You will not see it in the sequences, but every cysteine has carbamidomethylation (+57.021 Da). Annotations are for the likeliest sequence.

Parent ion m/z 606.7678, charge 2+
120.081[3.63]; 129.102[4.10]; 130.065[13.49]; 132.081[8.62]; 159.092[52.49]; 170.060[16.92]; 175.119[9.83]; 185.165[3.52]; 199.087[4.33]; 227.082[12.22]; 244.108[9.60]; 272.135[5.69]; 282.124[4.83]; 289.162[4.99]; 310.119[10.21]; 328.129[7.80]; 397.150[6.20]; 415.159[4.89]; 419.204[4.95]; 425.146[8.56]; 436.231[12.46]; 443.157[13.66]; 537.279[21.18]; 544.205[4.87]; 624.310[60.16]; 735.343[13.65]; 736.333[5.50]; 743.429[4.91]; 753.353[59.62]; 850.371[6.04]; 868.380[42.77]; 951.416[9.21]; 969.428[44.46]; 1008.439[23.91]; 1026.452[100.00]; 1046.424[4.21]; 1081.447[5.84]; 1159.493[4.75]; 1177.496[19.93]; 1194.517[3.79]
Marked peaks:
m/z 175.119: y1 +R
m/z 289.162: y2 +N
m/z 436.231: y3 +F
m/z 537.279: y4 +T
m/z 624.310: y5 +S
m/z 753.353: y6 +E
m/z 868.380: y7 +D
m/z 969.428: y8 +T
m/z 1026.452: y9 +G
m/z 244.108: b2 +WG
m/z 272.135: y2-NH3
m/z 419.204: y3-NH3
m/z 735.343: y6-H2O
m/z 736.333: y6-NH3
m/z 850.371: y7-H2O
m/z 951.416: y8-H2O
m/z 1008.439: y9-H2O
m/z 120.081: imm(F)
m/z 159.092: imm(W)
Suggested sequence: WGTDESTFNR
Confidence: almost certain
Molecular formula: C52H73N15O19
Monoisotopic mass: 1211.5207 Da
Intensity explained: 75%
Bond coverage: 9 of 9

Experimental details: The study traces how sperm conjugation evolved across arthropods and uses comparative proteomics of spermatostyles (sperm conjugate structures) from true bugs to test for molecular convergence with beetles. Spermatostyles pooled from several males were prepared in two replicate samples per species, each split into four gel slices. Spermatostyles microdissected from seminal vesicles, sperm removed, solubilised in Laemmli buffer, separated by SDS-PAGE into 4 slices, in-gel trypsin digestion; nanoLC C18 90 min gradient on Orbitrap Fusion Lumos, data-dependent top-20 CID MS/MS. Digestion protease: trypsin. The experiment used Orbitrap Fusion Lumos as its mass spectrometer.